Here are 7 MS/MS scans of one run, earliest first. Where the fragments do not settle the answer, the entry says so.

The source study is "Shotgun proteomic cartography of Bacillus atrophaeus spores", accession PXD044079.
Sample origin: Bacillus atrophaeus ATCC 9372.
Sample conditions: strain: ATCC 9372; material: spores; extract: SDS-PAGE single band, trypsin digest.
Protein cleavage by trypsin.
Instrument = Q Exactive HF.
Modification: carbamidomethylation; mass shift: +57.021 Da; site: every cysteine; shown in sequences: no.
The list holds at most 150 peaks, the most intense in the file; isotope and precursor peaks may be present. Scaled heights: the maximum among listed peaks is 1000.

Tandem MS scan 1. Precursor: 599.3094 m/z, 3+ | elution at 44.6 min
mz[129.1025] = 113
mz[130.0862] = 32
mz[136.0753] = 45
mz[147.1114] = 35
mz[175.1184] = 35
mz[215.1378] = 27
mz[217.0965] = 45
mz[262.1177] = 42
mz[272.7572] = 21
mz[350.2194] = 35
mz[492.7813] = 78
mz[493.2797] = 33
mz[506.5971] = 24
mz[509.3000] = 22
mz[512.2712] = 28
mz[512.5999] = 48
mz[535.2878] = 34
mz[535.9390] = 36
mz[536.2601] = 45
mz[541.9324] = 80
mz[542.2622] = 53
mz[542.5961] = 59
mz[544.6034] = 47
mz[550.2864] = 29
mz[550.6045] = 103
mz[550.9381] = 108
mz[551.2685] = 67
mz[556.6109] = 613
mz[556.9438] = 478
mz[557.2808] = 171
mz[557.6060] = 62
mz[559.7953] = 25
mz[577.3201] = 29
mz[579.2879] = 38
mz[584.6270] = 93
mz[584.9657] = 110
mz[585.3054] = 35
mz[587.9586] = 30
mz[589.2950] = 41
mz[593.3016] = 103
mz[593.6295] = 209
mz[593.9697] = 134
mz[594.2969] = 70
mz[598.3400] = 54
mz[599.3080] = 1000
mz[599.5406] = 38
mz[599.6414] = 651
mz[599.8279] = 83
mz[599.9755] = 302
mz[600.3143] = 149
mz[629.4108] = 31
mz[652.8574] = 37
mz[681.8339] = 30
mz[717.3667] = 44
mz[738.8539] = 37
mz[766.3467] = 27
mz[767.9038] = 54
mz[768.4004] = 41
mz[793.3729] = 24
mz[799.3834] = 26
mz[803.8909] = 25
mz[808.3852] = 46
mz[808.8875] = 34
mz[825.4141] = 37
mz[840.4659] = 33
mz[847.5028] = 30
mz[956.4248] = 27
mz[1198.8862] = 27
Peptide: FNTEAKPLNNVNIRK plus a calcium ion in place of two protons (+37.947 Da), site not determined [0.40]; alternatively another sequence or form [0.60]
Annotated peaks: 129.1025 y1-H2O, 130.0862 y1-NH3, 147.1114 y1, 262.1177 b2, 512.2712 y13^3, 550.2864 y14^3, 593.3016 prec-H2O^3, 593.6295 prec-NH3^3, 599.3080 prec^3, 599.6414 prec^3 M+1, 599.9755 prec^3 M+2, 600.3143 prec^3 M+3, 629.4108 y5, 717.3667 y12^2, 738.8539 b13-NH3^2, 767.9038 y13^2, 768.4004 y13^2 M+1, 825.4141 b14^2, 840.4659 y7-NH3

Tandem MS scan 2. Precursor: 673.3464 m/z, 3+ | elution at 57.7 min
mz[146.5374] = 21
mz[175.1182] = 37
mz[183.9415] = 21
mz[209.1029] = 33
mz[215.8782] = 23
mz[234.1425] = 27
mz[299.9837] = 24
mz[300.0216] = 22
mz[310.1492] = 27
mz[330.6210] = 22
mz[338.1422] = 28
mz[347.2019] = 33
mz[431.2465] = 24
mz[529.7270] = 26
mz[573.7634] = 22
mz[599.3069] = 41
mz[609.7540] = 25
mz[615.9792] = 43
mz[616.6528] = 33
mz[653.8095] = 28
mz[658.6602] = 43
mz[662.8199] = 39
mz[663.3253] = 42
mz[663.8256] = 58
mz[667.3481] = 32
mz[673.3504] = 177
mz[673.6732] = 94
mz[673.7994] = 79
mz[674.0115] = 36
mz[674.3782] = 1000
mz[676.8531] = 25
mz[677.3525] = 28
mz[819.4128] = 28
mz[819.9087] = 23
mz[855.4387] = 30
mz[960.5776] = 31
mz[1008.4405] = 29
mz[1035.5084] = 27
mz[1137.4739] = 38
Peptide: TAHAGVEPEKGISAITIASK + a calcium ion in place of two protons (+37.947 Da) (site open) [0.40]; alternatively another sequence or form [0.60]
Annotated peaks: 234.1425 y2, 310.1492 b3, 529.7270 b10^2, 615.9792 y18^3, 676.8531 y13^2, 677.3525 y13^2 M+1, 819.4128 y16^2, 819.9087 y16^2 M+1, 960.5776 y10

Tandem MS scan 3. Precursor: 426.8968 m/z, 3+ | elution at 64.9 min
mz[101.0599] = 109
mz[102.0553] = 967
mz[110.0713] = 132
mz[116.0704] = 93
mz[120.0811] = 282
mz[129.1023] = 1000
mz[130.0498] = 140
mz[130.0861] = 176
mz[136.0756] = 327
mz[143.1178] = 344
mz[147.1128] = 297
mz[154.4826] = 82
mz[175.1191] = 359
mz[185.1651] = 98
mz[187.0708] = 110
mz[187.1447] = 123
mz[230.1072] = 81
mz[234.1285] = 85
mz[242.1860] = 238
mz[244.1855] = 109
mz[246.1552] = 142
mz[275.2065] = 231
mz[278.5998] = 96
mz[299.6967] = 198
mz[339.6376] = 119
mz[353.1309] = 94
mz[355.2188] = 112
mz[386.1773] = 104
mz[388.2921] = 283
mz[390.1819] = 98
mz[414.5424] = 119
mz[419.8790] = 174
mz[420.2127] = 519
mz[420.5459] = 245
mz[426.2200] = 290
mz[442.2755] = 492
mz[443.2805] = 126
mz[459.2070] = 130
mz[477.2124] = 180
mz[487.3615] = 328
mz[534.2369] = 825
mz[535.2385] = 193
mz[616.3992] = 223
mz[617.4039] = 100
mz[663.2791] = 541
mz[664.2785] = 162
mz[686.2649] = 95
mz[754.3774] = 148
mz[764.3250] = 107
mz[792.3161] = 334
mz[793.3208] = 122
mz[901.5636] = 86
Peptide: M[Oxidation]LFSGE[Dehydrated]EVLKK [0.45]; alternatively M[Oxidation]LFS[Dehydrated]GEEVLKK [0.35]; alternatively another sequence or form [0.20]
Same sequence; the site is what is uncertain.
Annotated peaks under the best match: 102.0553 immonium E, 120.0811 immonium F, 129.1023 y1-H2O, 130.0861 y1-NH3, 147.1128 y1, 244.1855 y4^2, 275.2065 y2, 299.6967 y5-H2O^2, 355.2188 y6-H2O^2, 388.2921 y3, 390.1819 b3-H2O, 477.2124 b4-H2O, 487.3615 y4, 534.2369 b5-H2O, 535.2385 b5-H2O M+1, 616.3992 y5, 617.4039 y5 M+1, 663.2791 b6, 664.2785 b6 M+1, 764.3250 a7, 792.3161 b7, 793.3208 b7 M+1

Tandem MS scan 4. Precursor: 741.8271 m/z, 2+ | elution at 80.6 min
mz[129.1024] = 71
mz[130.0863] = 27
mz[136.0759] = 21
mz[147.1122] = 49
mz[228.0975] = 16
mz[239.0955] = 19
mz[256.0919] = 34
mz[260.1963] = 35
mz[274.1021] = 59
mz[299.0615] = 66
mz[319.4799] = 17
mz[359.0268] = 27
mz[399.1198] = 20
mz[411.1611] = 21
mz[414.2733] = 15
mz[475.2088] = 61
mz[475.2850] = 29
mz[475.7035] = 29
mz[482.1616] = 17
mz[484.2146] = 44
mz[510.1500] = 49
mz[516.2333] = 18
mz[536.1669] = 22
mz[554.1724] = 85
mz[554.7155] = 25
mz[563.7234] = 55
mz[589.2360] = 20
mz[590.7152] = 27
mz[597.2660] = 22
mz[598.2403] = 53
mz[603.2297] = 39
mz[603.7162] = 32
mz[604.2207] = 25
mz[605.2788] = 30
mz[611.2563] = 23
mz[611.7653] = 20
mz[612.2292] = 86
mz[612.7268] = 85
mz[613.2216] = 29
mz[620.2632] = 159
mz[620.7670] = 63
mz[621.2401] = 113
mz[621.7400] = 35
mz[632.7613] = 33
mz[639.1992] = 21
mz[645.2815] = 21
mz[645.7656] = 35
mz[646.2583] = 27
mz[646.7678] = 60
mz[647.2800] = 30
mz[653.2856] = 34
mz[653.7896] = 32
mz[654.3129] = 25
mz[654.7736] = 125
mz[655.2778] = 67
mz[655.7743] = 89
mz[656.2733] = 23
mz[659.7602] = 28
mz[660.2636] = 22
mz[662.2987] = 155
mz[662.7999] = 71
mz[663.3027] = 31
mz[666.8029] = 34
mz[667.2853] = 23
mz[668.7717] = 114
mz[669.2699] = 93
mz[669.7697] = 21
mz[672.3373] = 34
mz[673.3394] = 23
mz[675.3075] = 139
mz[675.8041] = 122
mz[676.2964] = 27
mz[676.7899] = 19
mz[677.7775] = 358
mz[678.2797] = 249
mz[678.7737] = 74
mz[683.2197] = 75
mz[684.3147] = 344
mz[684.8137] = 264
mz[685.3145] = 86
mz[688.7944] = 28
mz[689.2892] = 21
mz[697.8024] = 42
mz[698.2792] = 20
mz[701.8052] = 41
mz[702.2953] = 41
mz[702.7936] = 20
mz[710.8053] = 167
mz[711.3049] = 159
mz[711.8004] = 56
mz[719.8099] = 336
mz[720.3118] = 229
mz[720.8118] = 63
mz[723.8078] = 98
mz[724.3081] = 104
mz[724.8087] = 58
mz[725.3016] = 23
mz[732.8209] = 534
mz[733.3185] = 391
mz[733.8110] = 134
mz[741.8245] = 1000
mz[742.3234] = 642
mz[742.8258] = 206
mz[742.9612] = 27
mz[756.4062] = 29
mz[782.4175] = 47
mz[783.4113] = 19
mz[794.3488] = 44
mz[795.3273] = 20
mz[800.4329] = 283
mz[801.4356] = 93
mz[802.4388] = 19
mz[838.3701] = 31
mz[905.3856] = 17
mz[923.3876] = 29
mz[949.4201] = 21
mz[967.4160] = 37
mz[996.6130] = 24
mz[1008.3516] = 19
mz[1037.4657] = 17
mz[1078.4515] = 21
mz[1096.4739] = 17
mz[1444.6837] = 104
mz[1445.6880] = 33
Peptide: DGTLEEPPMTNLK, carrying a calcium ion in place of two protons (+37.947 Da) at an undetermined site [0.90]
Taxon: Bacillus atrophaeus
Annotated peaks: 129.1024 y1-H2O, 130.0863 y1-NH3, 147.1122 y1, 256.0919 b3-H2O, 260.1963 y2, 274.1021 b3, 475.2088 y8-H2O^2, 475.2850 y4, 475.7035 y8-NH3^2, 484.2146 y8^2, 516.2333 b5, 605.2788 y10^2, 647.2800 y11-NH3^2, 675.3075 y12-H2O^2, 675.8041 y12-H2O^2 M+1, 683.2197 b6, 684.3147 y12^2, 684.8137 y12^2 M+1, 685.3145 y12^2 M+2, 732.8209 prec-H2O^2, 733.3185 prec-H2O^2 M+1, 741.8245 prec^2, 742.3234 prec^2 M+1, 742.8258 prec^2 M+2, 782.4175 y7-H2O, 783.4113 y7-NH3, 800.4329 y7, 801.4356 y7 M+1, 802.4388 y7 M+2, 949.4201 y8-H2O, 967.4160 y8, 1008.3516 b9, 1078.4515 y9-H2O, 1096.4739 y9

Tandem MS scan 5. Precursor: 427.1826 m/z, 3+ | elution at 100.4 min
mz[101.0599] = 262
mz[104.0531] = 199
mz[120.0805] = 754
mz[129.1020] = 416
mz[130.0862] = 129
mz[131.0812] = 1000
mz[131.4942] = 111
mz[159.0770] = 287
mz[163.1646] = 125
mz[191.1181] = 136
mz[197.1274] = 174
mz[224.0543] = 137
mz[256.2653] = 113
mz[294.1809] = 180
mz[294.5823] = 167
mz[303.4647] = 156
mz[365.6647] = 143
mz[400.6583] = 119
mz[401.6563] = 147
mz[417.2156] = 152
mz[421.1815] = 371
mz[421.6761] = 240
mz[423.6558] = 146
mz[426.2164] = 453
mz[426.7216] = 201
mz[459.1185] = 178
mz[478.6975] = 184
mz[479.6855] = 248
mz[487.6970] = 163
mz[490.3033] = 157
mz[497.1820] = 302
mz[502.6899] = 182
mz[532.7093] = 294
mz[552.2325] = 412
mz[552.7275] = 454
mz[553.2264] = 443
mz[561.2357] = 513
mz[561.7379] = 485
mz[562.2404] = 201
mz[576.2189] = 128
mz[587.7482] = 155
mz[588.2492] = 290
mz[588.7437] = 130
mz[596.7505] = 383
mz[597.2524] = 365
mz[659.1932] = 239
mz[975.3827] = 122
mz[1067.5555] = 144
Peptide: SAFDEAMPVFK with a calcium ion in place of two protons (+37.947 Da); the site is not settled [0.90]
Taxon: Bacillus atrophaeus
Annotated peaks: 104.0531 immonium M, 120.0805 immonium F, 129.1020 y1-H2O, 130.0862 y1-NH3, 131.0812 a2, 159.0770 b2, 197.1274 y3^2, 294.1809 y2, 421.1815 prec-H2O^3, 459.1185 b4, 478.6975 y8-H2O^2, 487.6970 y8^2, 490.3033 y4, 552.2325 y9-H2O^2, 552.7275 y9-NH3^2, 553.2264 y9-NH3^2 M+1, 561.2357 y9^2, 561.7379 y9^2 M+1, 562.2404 y9^2 M+2, 587.7482 y10-H2O^2, 588.2492 y10-NH3^2, 596.7505 y10^2, 597.2524 y10^2 M+1, 659.1932 b6

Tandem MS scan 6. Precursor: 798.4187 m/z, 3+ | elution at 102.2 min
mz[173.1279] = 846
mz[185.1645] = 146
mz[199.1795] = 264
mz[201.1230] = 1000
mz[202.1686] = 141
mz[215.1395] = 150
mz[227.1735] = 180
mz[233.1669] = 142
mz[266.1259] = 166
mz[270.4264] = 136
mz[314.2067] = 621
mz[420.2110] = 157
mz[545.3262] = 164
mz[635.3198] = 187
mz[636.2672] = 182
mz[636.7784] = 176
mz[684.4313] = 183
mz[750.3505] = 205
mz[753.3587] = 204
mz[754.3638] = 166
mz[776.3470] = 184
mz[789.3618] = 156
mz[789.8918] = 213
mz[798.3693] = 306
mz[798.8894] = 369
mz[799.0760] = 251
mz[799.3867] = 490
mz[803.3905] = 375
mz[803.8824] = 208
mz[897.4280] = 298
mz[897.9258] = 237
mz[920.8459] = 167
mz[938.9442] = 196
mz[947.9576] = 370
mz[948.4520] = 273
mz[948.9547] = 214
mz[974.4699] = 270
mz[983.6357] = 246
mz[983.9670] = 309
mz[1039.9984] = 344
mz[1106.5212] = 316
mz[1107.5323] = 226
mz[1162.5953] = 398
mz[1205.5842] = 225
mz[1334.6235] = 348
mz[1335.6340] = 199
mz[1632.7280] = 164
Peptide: TVILATGMGTLEVNELDSKDASK with an M+1 precursor [0.90]
Chemical formula: C101H174N26O38S | Cleavages seen: 11 of 22 | Taxon: Bacillus atrophaeus | Stretches of unproven order: T1-V2, L4-A5, G7-M8, G9-L11, N14-L16, S18-K19, D20-K23
Annotated peaks: 173.1279 a2, 199.1795 internal IL-CO, 201.1230 b2, 227.1735 internal IL, 314.2067 b3, 420.2110 y4, 635.3198 y6, 750.3505 y7, 803.3905 y15^2, 897.4280 y17^2, 897.9258 y17^2 M+1, 938.9442 y18-H2O^2, 947.9576 y18^2, 948.4520 y18^2 M+1, 948.9547 y18^2 M+2, 974.4699 y9-H2O, 1039.9984 y20^2, 1106.5212 y10, 1107.5323 y10 M+1, 1205.5842 y11, 1334.6235 y12, 1335.6340 y12 M+1

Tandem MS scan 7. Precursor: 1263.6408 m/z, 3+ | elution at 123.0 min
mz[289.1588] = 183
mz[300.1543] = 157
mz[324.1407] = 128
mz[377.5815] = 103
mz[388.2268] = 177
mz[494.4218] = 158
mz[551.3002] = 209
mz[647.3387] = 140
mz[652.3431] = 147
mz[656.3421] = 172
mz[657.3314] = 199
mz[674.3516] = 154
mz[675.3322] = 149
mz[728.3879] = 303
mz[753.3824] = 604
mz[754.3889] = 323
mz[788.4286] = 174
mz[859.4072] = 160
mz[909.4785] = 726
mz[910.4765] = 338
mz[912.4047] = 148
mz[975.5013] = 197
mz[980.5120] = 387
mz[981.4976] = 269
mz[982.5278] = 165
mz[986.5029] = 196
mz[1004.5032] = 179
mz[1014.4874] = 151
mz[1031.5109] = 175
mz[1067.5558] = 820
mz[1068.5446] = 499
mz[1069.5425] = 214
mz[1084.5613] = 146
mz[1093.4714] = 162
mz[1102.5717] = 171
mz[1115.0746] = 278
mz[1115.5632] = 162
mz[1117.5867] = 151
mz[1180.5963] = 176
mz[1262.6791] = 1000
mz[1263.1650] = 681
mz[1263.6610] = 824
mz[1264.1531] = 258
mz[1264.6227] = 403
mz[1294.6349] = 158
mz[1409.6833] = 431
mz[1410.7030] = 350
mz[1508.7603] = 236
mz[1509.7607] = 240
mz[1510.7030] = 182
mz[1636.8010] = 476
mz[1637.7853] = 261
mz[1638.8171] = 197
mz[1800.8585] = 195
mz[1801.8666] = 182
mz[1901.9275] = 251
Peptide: EAVFNIISEVITGDNANVTYGAVDNLSAGVTTYVNR with an M+2 precursor [0.85]; alternatively another sequence or form [0.15]
Chemical formula: C165H260N44O58 | Cleavages seen: 14 of 35 | Taxon: Bacillus atrophaeus | Stretches of unproven order: E1-V3, F4-I6, I7-V10, I11-Y20, G21-A22, D24-L26, G29-V30, N35-R36
Annotated peaks: 289.1588 y2, 300.1543 b3, 388.2268 y3, 551.3002 y4, 652.3431 y5, 656.3421 b6-H2O, 657.3314 b6-NH3, 674.3516 b6, 753.3824 y6, 754.3889 y6 M+1, 909.4785 y8, 910.4765 y8 M+1, 980.5120 y9, 1067.5558 y10, 1084.5613 b10-H2O, 1102.5717 b10, 1409.6833 y13, 1508.7603 y14, 1509.7607 y14 M+1, 1636.8010 y16